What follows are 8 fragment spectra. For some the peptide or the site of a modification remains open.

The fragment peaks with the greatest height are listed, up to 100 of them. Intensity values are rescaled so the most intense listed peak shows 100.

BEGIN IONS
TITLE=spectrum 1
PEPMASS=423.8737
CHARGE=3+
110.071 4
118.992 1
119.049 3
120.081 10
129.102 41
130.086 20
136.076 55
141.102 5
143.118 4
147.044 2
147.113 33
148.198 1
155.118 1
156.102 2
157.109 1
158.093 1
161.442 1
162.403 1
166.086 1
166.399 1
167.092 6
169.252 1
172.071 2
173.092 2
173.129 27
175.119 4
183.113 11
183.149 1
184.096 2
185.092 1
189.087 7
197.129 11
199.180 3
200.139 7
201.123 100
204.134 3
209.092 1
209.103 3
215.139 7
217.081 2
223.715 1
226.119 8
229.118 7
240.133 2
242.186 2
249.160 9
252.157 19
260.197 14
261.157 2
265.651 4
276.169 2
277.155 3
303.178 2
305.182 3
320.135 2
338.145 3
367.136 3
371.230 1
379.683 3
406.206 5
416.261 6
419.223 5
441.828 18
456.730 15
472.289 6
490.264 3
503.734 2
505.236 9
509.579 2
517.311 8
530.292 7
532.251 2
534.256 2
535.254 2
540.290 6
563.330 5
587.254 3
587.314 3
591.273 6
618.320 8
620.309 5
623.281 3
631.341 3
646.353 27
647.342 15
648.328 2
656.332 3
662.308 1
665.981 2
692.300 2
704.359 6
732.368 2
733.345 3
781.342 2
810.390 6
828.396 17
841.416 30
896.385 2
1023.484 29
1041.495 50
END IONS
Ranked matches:
1. DLEAH[Carbamidomethyl]IDSANK (prob. 0.50)
2. DLEAHID[Carbamidomethyl]SANK (prob. 0.20)
Assignments for the leading candidate: 147.113 (y1); 261.157 (y2); 419.223 (y4); 534.256 (y5); 647.342 (y6); 841.416 (y7); 456.730 (y8(2+)); 1041.495 (y9); 229.118 (b2); 623.281 (b5); 505.236 (b9(2+)); 129.102 (y1-H2O); 130.086 (y1-NH3); 1023.484 (y9-H2O); 201.123 (a2); 110.071 (H immonium)

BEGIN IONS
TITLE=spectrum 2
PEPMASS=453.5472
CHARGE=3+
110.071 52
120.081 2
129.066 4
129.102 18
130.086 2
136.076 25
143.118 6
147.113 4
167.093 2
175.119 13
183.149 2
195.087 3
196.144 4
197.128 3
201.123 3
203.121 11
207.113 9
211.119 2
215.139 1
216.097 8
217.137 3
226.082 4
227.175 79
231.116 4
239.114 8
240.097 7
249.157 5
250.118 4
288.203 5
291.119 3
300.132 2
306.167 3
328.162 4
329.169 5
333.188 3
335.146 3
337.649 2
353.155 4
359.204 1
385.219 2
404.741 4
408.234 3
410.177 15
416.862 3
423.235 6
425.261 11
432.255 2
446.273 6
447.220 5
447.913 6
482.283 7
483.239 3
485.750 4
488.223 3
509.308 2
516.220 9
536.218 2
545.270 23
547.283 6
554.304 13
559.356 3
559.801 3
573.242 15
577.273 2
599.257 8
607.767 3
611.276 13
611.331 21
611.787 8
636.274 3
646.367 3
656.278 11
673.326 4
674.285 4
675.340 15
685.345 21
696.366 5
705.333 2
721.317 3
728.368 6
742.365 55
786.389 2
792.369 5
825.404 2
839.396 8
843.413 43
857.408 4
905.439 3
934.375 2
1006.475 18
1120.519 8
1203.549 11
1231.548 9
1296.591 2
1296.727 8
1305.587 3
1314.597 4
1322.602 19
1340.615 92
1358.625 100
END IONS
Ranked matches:
1. HTNYTME[Carbamidomethyl]HIR (prob. 0.50)
Assignments: 175.119 (y1); 288.203 (y2); 425.261 (y3); 611.331 (y4); 306.167 (y4(2+)); 742.365 (y5); 843.413 (y6); 1006.475 (y7); 1120.519 (y8); 239.114 (b2); 353.155 (b3); 516.220 (b4); 934.375 (b7); 536.218 (b8(2+)); 408.234 (y3-NH3); 825.404 (y6-H2O); 1203.549 (y9-H2O); 335.146 (b3-H2O); 599.257 (b5-H2O); 300.132 (b5-H2O(2+)); 211.119 (a2); 488.223 (a4); 1358.625 (parent); 110.071 (H immonium); 136.076 (Y immonium)

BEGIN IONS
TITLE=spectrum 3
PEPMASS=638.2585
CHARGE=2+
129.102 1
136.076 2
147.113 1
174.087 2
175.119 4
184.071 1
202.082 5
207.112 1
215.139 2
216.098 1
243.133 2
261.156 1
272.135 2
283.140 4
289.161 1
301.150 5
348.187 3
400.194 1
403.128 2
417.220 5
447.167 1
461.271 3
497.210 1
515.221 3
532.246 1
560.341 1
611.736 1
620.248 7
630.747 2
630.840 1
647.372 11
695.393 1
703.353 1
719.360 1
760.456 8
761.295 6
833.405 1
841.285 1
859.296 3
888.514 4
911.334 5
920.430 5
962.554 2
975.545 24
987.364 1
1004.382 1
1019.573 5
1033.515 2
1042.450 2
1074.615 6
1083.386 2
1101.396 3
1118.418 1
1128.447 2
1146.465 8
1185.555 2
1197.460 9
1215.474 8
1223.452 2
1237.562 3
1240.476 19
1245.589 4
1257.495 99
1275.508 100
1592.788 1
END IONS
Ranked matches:
1. EAFNMIDQNR with a calcium ion in place of two protons (+37.947 Da); the site is not settled (prob. 0.40)
Assignments: 175.119 (y1); 289.161 (y2); 417.220 (y3); 532.246 (y4); 859.296 (b7); 1101.396 (b9); 272.135 (y2-NH3); 400.194 (y3-NH3); 515.221 (y4-NH3); 841.285 (b7-H2O); 1083.386 (b9-H2O); 1275.508 (parent)

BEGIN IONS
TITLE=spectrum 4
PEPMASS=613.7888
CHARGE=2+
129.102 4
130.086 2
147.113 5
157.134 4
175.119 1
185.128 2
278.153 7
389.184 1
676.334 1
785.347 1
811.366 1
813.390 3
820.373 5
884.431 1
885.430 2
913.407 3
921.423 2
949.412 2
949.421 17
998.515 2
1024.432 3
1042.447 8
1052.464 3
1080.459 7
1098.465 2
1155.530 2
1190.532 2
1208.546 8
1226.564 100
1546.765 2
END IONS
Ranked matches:
1. ALEQQVEEMK, carrying a sodium ion in place of a proton (+21.982 Da) at an undetermined site (prob. 0.90)
Assignments: 147.113 (y1); 278.153 (y2); 785.347 (y6); 913.407 (y7); 1042.447 (y8); 1155.530 (y9); 185.128 (b2); 949.421 (b8); 1080.459 (b9); 129.102 (y1-H2O); 130.086 (y1-NH3); 1024.432 (y8-H2O); 157.134 (a2); 921.423 (a8); 1052.464 (a9); 1226.564 (parent)

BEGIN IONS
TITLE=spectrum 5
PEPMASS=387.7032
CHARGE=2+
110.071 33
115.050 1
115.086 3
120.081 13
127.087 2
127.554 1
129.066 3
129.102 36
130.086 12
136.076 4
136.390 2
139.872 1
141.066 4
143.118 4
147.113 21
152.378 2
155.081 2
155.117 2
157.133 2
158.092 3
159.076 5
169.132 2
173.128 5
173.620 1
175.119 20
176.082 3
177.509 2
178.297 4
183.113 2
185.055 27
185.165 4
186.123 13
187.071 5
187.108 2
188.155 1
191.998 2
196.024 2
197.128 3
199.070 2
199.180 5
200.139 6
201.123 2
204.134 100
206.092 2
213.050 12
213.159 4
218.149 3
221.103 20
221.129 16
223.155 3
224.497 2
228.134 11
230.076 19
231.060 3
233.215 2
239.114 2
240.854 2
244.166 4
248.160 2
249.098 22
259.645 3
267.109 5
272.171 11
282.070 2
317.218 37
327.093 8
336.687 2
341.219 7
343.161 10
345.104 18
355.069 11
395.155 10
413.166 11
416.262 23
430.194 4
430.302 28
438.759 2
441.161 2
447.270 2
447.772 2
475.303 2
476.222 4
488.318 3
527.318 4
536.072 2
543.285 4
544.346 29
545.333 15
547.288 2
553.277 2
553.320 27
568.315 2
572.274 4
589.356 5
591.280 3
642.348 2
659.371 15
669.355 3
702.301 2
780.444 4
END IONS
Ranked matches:
1. DNN[Deamidated]LLGK (prob. 0.65)
2. DN[Deamidated]NLLGK (prob. 0.35)
Assignments for the leading candidate: 147.113 (y1); 204.134 (y2); 317.218 (y3); 430.302 (y4); 545.333 (y5); 659.371 (y6); 230.076 (b2); 345.104 (b3); 129.102 (y1-H2O); 130.086 (y1-NH3); 186.123 (y2-H2O); 187.108 (y2-NH3); 642.348 (y6-NH3); 213.050 (b2-NH3); 327.093 (b3-H2O); 441.161 (b4-NH3); 343.161 (internal NN[Deamidated]L)

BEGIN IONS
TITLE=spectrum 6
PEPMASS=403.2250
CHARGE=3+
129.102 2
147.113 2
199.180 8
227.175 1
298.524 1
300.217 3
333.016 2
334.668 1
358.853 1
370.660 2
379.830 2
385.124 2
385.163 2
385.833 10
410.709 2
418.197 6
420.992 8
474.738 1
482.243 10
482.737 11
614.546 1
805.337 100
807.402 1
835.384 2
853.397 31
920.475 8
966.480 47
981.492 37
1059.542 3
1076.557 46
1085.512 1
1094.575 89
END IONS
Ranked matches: no confident match

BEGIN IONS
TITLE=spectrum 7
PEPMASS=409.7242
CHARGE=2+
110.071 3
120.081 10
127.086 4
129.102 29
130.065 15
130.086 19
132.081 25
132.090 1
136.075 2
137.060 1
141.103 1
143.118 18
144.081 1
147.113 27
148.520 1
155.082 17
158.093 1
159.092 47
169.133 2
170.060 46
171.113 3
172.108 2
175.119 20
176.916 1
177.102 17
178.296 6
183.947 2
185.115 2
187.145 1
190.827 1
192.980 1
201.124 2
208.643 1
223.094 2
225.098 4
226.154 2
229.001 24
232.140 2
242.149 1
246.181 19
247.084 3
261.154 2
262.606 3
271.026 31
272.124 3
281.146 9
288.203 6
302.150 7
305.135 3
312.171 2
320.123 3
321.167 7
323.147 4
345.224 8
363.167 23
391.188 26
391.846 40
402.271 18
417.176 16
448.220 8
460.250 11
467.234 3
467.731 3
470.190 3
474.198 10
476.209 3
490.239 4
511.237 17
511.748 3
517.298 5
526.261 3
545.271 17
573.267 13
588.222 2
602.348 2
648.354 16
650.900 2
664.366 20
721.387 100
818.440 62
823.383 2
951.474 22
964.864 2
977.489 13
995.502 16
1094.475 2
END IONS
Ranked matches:
1. PGFDGVVK (prob. 0.99)
Assignments: 147.113 (y1); 246.181 (y2); 402.271 (y4); 517.298 (y5); 664.366 (y6); 721.387 (y7); 155.082 (b2); 302.150 (b3); 417.176 (b4); 474.198 (b5); 573.267 (b6); 129.102 (y1-H2O); 130.086 (y1-NH3); 127.086 (a2); 545.271 (a6); 818.440 (parent); 272.124 (internal DGV); 320.123 (internal GFD); 120.081 (F immonium)

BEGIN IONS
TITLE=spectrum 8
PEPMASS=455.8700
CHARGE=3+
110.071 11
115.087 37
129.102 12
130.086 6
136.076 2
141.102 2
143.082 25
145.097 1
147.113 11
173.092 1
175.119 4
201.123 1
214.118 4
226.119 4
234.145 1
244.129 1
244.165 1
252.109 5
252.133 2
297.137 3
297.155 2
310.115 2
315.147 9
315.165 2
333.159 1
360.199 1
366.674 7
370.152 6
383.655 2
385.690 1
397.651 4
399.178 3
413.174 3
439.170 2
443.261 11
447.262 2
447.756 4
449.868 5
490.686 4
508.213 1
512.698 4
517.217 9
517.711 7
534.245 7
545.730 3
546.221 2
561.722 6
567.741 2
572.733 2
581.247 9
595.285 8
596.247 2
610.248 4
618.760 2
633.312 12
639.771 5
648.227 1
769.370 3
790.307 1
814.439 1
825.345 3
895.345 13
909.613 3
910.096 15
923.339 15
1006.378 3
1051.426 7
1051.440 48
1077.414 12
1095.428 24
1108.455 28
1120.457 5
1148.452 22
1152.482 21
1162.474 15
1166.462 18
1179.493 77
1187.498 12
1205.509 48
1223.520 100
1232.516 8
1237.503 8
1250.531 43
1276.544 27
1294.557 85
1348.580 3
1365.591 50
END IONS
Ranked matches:
1. AAATPESQEPQAK plus a calcium ion in place of two protons (+37.947 Da), site not determined (prob. 0.90)
Assignments: 147.113 (y1); 443.261 (y4); 610.248 (y5); 825.345 (y7); 413.174 (y7(2+)); 1051.440 (y9); 1152.482 (y10); 1223.520 (y11); 1294.557 (y12); 143.082 (b2); 214.118 (b3); 315.165 (b4); 923.339 (b9); 1148.452 (b11); 129.102 (y1-H2O); 130.086 (y1-NH3); 201.123 (y2-NH3); 517.217 (y9-H2O(2+)); 517.711 (y9-NH3(2+)); 567.741 (y10-H2O(2+)); 1205.509 (y11-H2O); 1276.544 (y12-H2O); 297.155 (b4-H2O); 115.087 (a2); 895.345 (a9); 1120.457 (a11); 449.868 (parent-H2O(3+)); 1365.591 (parent); 145.097 (internal AT-CO); 173.092 (internal AT); 226.119 (internal PQ); 244.129 (internal AAT)

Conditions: Taxon: Homo sapiens. Affinity purification-mass spectrometry of Twin-Strep-tagged PD-1 expressed in Jurkat T cells to define the PD-1 interactome after contact with Raji B cells, with or without PD-L1 and the superantigen SEE. Cells were lysed before or 2 and 5 min after contact, with untagged PD-1 Jurkat cells as specificity controls, in three biological replicates. The runs here are peak lists from data-dependent runs used for spectral library building. The protease here was trypsin. Mass spectrometer: Orbitrap Fusion Lumos. Peaks come from MaxQuant's processed lists, in which most multiply charged fragments are given as 1+.